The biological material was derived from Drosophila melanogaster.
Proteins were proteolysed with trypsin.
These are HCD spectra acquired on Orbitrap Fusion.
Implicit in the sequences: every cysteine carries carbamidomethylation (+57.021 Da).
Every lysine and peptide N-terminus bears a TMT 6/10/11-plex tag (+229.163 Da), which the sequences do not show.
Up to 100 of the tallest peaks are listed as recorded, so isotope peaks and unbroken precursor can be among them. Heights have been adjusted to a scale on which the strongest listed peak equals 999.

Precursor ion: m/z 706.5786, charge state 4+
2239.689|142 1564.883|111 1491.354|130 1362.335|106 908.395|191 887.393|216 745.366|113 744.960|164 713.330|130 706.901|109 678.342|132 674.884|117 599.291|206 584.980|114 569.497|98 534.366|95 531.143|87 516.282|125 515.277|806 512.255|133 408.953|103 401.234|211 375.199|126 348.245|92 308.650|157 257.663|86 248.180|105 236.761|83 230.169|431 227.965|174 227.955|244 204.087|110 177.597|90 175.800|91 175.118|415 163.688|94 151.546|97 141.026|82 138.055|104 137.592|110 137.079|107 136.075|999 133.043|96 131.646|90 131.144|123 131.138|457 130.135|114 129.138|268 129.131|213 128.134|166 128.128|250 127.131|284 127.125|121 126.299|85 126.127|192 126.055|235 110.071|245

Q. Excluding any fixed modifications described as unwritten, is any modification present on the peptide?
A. None.

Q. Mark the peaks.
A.
175.118 → y1 +R
375.199 → y3 +AE
512.255 → y4 +H
599.291 → y5 +S
713.330 → y6 +N
887.393 → y8 +SS
401.234 → b2 +GN
515.277 → b3 +N
678.342 → b4 +Y
908.395 → b6 +DD
110.071 → imm. H
136.075 → imm. Y
230.169 → whole tag
126.127 → reporter
127.125 → reporter
127.131 → reporter
128.128 → reporter
128.134 → reporter
129.131 → reporter
129.138 → reporter
130.135 → reporter
131.138 → reporter
131.144 → reporter
137.079 → imm. Y isotope
516.282 → b3 isotope

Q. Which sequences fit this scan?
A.
#1 GNNYDDGENKENQSSNSHAER, 0.99

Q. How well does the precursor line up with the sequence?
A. Error -0.2 ppm vs. calculated m/z 706.5787.

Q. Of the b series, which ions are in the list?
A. b2, b3, b4 and b6.

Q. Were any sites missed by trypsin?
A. 1 missed: after K10.